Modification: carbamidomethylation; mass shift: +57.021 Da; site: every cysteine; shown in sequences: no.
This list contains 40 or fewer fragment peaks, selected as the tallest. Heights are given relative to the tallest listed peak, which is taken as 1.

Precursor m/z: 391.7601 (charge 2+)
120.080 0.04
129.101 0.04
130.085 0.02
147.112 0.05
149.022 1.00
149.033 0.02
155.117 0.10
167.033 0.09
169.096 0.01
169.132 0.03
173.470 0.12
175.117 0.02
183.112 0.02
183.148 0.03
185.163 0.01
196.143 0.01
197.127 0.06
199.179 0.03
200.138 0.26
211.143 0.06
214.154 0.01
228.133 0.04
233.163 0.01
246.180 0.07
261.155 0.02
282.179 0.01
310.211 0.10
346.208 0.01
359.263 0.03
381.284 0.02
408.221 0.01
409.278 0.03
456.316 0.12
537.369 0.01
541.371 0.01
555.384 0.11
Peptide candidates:
1. INVPLVK | about even
2. QVVPLVK | about even
More than one peptide fits the precursor and some of the fragments.
Fragment matches for the first candidate: 129.101 (y1-H2O) | 130.085 (y1-NH3) | 147.112 (y1) | 200.138 (a2) | 228.133 (b2) | 246.180 (y2) | 310.211 (int(VPL)) | 359.263 (y3) | 409.278 (int(VPLV)) | 456.316 (y4) | 555.384 (y5)

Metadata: This one is from Labeo rohita. Conditions of this sample: material: intestine tissue; treatment: vehicle (PBS injection); time: 48 hours post infection. The protease used was trypsin. The peptide ions were fragmented by HCD; the mass spectrometer was Orbitrap Fusion.